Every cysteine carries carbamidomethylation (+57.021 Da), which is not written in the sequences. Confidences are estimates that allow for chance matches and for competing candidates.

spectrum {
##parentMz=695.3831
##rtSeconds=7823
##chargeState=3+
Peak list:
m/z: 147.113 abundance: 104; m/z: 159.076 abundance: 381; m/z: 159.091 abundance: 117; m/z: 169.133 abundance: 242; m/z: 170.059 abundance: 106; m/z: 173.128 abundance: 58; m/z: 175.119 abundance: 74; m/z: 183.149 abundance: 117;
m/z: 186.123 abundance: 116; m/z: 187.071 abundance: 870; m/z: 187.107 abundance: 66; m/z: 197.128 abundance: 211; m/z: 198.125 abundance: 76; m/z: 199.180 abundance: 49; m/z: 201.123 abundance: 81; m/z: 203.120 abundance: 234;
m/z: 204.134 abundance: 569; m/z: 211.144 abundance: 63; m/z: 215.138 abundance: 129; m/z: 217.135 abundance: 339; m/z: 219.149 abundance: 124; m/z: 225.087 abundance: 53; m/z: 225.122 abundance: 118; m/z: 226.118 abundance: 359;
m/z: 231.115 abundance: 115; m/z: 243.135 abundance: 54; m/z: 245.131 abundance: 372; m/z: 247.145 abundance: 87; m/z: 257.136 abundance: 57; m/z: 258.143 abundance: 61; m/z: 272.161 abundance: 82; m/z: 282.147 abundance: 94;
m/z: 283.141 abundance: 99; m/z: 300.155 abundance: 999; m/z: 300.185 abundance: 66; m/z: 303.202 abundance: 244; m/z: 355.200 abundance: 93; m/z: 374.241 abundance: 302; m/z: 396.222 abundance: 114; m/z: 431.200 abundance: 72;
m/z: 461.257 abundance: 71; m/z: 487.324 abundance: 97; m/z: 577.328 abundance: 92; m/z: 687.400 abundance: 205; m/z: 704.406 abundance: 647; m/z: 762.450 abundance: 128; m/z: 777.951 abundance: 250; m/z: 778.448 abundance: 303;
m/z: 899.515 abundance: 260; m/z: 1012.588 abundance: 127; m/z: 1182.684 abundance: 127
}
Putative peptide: GELMVFPQGLLHFQIAVGK
How sure: 0.99
Formula: C98H154N24O24S; Calculated monoisotopic mass: 2083.1289 Da; Precursor mass error: -0.7 ppm; Explained intensity: 82%; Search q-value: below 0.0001; Observed mass: 2083.127 Da; Order taken from the database: G1-E2, P7-Q8, G9-L10, F13-Q14
Interpreted peaks: 300.155 is b3, 187.071 is b2, 704.406 is y13^2, 204.134 is y2, 159.076 is a2, 245.131 is LM internal, 226.118 is PQ internal, 217.135 is LM-CO internal, 778.448 is y14^2 M+1, 374.241 is y4, 899.515 is y8, 777.951 is y14^2, 303.202 is y3, 203.120 is MV-CO internal, 215.138 is EL-CO internal, 762.450 is y7, 1182.684 is y11, 1012.588 is y9, 219.149 is VF-CO internal, 225.122 is EL-H2O internal, 186.123 is y2-H2O, 231.115 is MV internal, 396.222 is PQGL internal, 147.113 is y1, 283.141 is PQG internal, 487.324 is y5, 282.147 is b3-H2O, 247.145 is VF internal, 272.161 is a3, 198.125 is PQ-CO internal, 431.200 is b4, 187.107 is y2-NH3, 243.135 is EL internal

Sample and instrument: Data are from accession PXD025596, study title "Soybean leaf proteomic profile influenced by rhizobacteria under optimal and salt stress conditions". Biological source: Glycine max. Sample conditions: material: leaf; setting: growth chamber, vermiculite; time: 28 days after planting. Proteolysis: trypsin. Source instrument: Q Exactive HF.